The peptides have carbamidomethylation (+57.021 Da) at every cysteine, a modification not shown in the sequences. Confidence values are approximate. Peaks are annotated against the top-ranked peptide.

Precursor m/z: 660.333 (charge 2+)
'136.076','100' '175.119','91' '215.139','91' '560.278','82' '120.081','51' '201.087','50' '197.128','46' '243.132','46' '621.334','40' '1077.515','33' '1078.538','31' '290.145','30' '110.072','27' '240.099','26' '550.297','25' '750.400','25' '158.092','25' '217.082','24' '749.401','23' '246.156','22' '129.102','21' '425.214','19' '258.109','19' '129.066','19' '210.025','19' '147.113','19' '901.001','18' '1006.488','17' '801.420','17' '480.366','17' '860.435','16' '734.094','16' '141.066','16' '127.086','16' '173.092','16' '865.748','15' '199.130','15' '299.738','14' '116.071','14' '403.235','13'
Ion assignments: {"y1": 175.119, "y2": 290.145, "y3": 403.235, "y4": 550.297, "y5": 621.334, "y6": 749.401, "y8": 1006.488, "y9": 1077.515, "b2": 243.132, "y1-NH3": 158.092, "y7-NH3": 860.435, "a2": 215.139, "AE-CO internal": 173.092, "AE internal": 201.087, "EQ-H2O internal": 240.099, "EQ internal": 258.109, "immonium F": 120.081}
Match: ELAEQQAFIDR
Confidence in the match: very high
Molecular formula: C57H90N16O20; Calculated monoisotopic mass: 1318.6517 Da; Organism: Synechococcus elongatus; Precursor neutral mass: 1318.651 Da

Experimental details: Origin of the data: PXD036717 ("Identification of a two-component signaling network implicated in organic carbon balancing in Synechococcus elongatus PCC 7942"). Source organism: Synechococcus elongatus PCC 7942 = FACHB-805. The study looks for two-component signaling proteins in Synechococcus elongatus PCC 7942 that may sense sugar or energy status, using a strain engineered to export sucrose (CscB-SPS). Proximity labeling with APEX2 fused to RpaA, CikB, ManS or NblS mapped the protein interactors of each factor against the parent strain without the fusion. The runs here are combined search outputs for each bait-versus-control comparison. Recorded for this sample: strain: PCC 7942; material: cells; genotype: sucrose export strain (CscB-SPS); extract: streptavidin-enriched biotinylated proteins; comparison: ManS-APEX2 bait versus parent strain without fusion. The peptides come from proteins digested with trypsin. Which instrument? Q Exactive. Note that fragments of known charge are reported as if singly charged.